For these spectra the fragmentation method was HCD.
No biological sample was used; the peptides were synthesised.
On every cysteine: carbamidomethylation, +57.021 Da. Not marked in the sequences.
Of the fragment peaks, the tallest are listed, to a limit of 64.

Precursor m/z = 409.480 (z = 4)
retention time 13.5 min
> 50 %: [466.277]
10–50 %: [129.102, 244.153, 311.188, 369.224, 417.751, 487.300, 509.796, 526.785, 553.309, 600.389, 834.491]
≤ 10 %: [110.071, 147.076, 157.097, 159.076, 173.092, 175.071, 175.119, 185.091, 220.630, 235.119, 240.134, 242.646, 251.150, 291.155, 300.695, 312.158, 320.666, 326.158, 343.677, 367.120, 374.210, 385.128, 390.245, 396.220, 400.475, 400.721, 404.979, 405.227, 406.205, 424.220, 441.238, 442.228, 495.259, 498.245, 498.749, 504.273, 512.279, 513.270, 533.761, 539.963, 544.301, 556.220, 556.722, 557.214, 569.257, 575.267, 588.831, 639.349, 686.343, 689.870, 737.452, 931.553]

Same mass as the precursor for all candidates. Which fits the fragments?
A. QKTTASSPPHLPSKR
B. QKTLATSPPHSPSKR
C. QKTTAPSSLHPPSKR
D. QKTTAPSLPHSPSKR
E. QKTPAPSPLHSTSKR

Answer: A
Series b and y, matched ions: 18 for A, 6 for B, 10 for C, 8 for D and 4 for E.

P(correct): 99%
Explained peaks: [(175.119, "y1"), (390.245, "y3"), (487.300, "y4"), (244.153, "y4^2"), (600.389, "y5"), (300.695, "y5^2"), (737.452, "y6"), (369.224, "y6^2"), (834.491, "y7"), (417.751, "y7^2"), (931.553, "y8"), (466.277, "y8^2"), (311.188, "y8^3"), (509.796, "y9^2"), (553.309, "y10^2"), (588.831, "y11^2"), (639.349, "y12^2"), (689.870, "y13^2"), (544.301, "y10-18^2"), (240.134, "b2-17"), (441.238, "b4-18"), (442.228, "b4-17"), (512.279, "b5-18"), (513.270, "b5-17"), (686.343, "b7-18"), (343.677, "b7-18^2"), (404.979, "prec-18^4"), (405.227, "prec-17^4"), (147.076, "internal SS-28"), (157.097, "internal SP-28"), (159.076, "internal AS"), (173.092, "internal TA"), (175.071, "internal SS"), (185.091, "internal SP"), (235.119, "internal PH"), (251.150, "internal HL"), (110.071, "H immonium")]